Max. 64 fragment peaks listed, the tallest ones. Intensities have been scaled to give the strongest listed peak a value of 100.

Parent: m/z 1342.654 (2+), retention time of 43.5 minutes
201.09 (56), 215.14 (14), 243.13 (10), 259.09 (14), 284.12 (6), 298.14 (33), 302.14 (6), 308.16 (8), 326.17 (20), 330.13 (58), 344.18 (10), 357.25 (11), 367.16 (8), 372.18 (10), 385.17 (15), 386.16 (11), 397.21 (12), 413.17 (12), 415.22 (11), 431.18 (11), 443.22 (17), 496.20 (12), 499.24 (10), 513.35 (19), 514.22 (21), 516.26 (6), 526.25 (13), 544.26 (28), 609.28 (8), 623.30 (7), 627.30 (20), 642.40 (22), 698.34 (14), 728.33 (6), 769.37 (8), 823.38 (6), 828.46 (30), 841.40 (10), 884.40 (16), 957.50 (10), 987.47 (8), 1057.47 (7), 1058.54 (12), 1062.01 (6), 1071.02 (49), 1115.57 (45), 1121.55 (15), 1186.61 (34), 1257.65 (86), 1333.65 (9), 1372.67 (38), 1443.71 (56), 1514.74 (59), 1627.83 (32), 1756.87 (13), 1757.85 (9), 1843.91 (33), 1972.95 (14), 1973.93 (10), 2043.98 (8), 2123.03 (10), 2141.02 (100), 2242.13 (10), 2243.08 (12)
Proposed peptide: AEELTPAESELAADAAGTEGEERPIK (confidence 0.99)
Mods: none; Elemental formula: C112H182N30O46; Calculated mass: 2683.2824 Da; Share of listed intensity explained: 77%; Backbone bonds with an ion: 20 of 25; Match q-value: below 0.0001; Residues the ladder does not order: A1-E2, G17-T18, G20-E21, P24-K26
Peak identities:
201.09 56 b2
215.14 14 int. LT
243.13 10 int. EL
259.09 14 int. EE
284.12 6 ?
298.14 33 int. PAE
302.14 6 a3
308.16 8 ?
326.17 20 int. ELT-H2O
330.13 58 b3
344.18 10 int. ELT
357.25 11 y3
367.16 8 ?
372.18 10 int. EEL
385.17 15 int. PAES
386.16 11 ?
397.21 12 ?
413.17 12 ?
415.22 11 a4
431.18 11 ?
443.22 17 b4
496.20 12 ?
499.24 10 ?
513.35 19 y4
514.22 21 int. PAESE
516.26 6 a5
526.25 13 b5-H2O
544.26 28 b5
609.28 8 ?
623.30 7 b6-H2O
627.30 20 int. PAESEL
642.40 22 y5
698.34 14 ?
728.33 6 ?
769.37 8 ?
823.38 6 b8-H2O
828.46 30 y7
841.40 10 b8
884.40 16 ?
957.50 10 y8
987.47 8 ?
1057.47 7 b10
1058.54 12 ?
1062.01 6 y21-H2O(2+)
1071.02 49 y21(2+)
1115.57 45 y10
1121.55 15 y22(2+)
1186.61 34 y11
1257.65 86 y12
1333.65 9 parent-H2O(2+)
1372.67 38 y13
1443.71 56 y14
1514.74 59 y15
1627.83 32 y16
1756.87 13 y17
1757.85 9 ?
1843.91 33 y18
1972.95 14 y19
1973.93 10 ?
2043.98 8 y20
2123.03 10 y21-H2O
2141.02 100 ?
2242.13 10 ?
2243.08 12 ?

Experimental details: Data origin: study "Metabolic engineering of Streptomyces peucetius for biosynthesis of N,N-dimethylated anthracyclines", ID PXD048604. The sample was sourced from Streptomyces peucetius subsp. caesius. The digest was prepared with trypsin. Setup: Q Exactive HF, HCD.